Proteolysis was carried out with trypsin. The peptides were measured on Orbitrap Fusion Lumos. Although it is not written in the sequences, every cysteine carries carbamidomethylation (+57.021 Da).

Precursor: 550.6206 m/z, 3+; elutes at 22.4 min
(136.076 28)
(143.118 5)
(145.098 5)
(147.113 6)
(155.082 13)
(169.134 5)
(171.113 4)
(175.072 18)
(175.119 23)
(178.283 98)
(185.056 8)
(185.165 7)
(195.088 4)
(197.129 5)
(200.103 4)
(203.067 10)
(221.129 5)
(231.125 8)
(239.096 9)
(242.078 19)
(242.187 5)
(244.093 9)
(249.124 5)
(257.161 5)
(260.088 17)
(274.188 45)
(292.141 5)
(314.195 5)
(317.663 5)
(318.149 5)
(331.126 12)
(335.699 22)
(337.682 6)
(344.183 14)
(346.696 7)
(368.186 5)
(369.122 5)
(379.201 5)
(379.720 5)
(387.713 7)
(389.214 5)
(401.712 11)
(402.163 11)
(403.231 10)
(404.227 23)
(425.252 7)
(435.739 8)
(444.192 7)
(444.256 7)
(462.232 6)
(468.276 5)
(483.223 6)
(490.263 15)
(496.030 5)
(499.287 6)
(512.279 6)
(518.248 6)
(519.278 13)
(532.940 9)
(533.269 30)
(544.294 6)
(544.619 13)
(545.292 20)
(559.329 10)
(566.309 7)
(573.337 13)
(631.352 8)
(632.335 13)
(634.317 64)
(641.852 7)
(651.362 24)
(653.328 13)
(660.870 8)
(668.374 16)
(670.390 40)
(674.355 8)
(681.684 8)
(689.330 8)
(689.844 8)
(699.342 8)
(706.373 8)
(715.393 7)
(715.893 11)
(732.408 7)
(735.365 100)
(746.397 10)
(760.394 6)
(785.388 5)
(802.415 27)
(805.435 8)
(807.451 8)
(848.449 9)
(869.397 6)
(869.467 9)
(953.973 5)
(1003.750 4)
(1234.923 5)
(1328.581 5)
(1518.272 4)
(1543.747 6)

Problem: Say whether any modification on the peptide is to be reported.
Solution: Modified: yes (oxidation on M3).

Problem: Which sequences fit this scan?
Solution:
#1 IKM(ox)AVDQLTTETQR, 99%

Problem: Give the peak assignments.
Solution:
175.12,y1
242.19,b2
317.66,y5++
318.15,M(ox)AV internal
337.68,b6++
368.19,y6++
401.71,b7++
404.23,y3
533.27,y4
544.62,prec-H2O+++
559.33,b5
634.32,y5
674.36,b6
735.37,y6
785.39,b7-NH3
802.42,b7
848.45,y7

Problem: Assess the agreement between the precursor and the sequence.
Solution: Computed m/z 550.6224, giving -3.3 ppm error.

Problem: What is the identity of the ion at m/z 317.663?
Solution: Peak m/z 317.663 -> y5++: the last 5 residues (TETQR), charge 2+.

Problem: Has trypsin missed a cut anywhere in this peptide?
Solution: Missed cleavage count: 1; located after K2.